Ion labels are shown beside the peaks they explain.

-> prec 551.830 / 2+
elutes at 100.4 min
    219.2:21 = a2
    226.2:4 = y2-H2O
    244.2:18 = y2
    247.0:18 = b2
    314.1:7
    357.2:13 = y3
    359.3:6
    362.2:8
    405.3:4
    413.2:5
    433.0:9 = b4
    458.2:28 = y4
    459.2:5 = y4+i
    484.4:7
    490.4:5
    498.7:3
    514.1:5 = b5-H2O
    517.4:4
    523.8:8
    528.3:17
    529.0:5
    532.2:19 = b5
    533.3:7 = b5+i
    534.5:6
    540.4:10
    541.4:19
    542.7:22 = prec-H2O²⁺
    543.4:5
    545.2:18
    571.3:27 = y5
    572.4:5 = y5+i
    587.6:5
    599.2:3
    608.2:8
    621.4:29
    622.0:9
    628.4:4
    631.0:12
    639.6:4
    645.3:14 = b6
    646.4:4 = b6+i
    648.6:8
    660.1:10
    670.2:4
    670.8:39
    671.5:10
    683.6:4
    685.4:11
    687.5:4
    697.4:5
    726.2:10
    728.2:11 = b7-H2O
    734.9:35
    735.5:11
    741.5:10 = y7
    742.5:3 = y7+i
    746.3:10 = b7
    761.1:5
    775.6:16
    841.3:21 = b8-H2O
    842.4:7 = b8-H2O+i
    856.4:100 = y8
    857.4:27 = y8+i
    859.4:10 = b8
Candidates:
1. FVDAVLTIPK (confidence 0.99)
Mods: none; Chemical formula: C53H87N11O14; Bonds covered: 7 of 9; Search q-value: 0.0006; Species: Pisum sativum; Measured neutral mass: 1101.645 Da

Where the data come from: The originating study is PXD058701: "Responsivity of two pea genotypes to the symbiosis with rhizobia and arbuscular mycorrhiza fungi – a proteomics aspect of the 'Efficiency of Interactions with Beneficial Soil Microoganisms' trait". Biological source: Lathyrus oleraceus. Experimental condition: strain: k-3358 (low responsive); material: root; treatment: Rhizobium leguminosarum bv. viciae RCAM 1026 + arbuscular mycorrhizal fungi; time: 4 weeks growth; medium: non-sterile soil. The protein sample was treated with trypsin for digestion. MS instrument: LTQ Orbitrap | fragmentation: CID. MS2 resolution: low (0.5 m/z tolerance).